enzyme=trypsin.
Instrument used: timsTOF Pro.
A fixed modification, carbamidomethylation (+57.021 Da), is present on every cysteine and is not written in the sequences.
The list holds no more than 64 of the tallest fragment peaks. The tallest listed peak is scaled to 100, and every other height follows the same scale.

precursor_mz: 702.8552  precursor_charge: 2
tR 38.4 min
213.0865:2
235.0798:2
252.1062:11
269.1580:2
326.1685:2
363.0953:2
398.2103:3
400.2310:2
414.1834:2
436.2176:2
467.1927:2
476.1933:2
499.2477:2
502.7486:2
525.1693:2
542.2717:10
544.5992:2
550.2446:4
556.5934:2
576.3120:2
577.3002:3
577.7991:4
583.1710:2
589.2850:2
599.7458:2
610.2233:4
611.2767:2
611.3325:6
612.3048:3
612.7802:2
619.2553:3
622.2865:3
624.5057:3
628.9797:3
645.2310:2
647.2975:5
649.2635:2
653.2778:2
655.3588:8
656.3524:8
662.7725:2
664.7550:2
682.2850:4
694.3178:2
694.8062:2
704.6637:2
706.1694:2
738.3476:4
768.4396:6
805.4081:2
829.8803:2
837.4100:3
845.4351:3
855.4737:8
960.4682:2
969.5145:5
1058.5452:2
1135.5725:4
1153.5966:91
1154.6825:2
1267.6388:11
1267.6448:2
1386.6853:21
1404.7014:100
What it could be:
1. HNPSNSILFYGR | moderate
2. HNPSNSIIFYGR | very weak
Measured neutral mass: 1403.696 Da
Peak identities (top candidate): {"p": 1404.7014, "y10": 1153.5966, "b2": 252.1062, "y4": 542.2717, "y7": 855.4737, "y5": 655.3588, "y6": 768.4396, "y8": 969.5145, "y10-H2O": 1135.5725, "b5": 550.2446, "y10²⁺ iso1": 577.7991, "b6-H2O": 619.2553, "b8-H2O": 845.4351, "y10²⁺": 577.3002, "b2-NH3": 235.0798, "y11": 1267.6448, "internal-PSNSI": 499.2477}